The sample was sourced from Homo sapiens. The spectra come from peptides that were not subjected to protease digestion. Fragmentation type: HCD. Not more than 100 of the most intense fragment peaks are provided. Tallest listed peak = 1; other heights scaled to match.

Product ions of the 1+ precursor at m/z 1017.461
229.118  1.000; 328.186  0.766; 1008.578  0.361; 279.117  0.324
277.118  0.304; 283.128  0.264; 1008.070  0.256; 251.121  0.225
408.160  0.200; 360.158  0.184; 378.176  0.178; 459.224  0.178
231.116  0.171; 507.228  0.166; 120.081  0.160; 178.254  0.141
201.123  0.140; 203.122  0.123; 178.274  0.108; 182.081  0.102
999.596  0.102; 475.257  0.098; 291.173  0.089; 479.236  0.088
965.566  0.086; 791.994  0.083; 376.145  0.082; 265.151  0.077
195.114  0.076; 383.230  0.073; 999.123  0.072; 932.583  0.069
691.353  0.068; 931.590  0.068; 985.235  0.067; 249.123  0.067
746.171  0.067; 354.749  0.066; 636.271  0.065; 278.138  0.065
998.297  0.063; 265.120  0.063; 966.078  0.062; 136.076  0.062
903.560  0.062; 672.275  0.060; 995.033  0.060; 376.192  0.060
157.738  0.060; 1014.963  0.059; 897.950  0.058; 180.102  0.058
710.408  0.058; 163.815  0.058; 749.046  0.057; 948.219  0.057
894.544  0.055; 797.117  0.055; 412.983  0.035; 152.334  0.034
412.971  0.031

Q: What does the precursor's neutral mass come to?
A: Subtract 1.00728 from the m/z and multiply the result by 1: 1016.454 Da.

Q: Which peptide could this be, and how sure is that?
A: VEVMFETY, 98%

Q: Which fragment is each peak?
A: y1 +Y = 182.08; y2 +T = 283.13; b2 +VE = 229.12; b3 +V = 328.19; b4 +M = 459.22; y2-18 = 265.12; y5-18 = 672.28; a2 = 201.12; internal-EVM = 360.16; internal-MFE = 408.16; internal-EVMF = 507.23; imm F = 120.08; imm Y = 136.08

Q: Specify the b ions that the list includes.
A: b2, b3 and b4.